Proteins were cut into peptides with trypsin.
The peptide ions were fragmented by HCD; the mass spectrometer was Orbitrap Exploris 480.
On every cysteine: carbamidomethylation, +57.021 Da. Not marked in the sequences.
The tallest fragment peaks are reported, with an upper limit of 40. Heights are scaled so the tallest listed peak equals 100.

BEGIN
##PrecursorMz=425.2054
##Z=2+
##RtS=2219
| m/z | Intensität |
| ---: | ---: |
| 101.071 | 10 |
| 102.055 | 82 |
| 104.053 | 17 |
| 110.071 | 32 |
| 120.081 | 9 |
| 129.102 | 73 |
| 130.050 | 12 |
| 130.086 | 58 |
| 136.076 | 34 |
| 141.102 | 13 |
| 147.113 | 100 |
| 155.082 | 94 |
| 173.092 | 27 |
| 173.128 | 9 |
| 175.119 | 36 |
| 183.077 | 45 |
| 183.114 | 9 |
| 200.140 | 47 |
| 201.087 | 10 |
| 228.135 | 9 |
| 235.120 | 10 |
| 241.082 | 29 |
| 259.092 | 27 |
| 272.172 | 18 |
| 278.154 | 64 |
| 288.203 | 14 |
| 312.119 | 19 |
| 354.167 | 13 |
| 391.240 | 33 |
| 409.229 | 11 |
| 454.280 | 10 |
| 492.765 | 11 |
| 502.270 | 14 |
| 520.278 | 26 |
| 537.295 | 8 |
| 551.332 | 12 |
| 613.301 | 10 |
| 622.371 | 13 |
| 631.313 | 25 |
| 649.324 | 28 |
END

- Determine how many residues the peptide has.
  It has 7 residues.

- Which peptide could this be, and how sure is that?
  EAEELMK
ID confidence: secure, 99%

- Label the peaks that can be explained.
  102.06,a(1)
104.05,immonium M
129.10,y(1)-H2O
130.09,y(1)-NH3
147.11,y(1)
173.09,a(2)
183.08,b(2)-H2O
201.09,b(2)
241.08,internal EE-H2O
259.09,internal EE
278.15,y(2)
312.12,b(3)-H2O
391.24,y(3)
502.27,y(4)-H2O
520.28,y(4)
631.31,y(5)-H2O
649.32,y(5)

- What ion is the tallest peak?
  The peak at m/z 147.113 comes from y(1), that is, the last residue (K), charge 1+.

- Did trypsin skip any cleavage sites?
  None.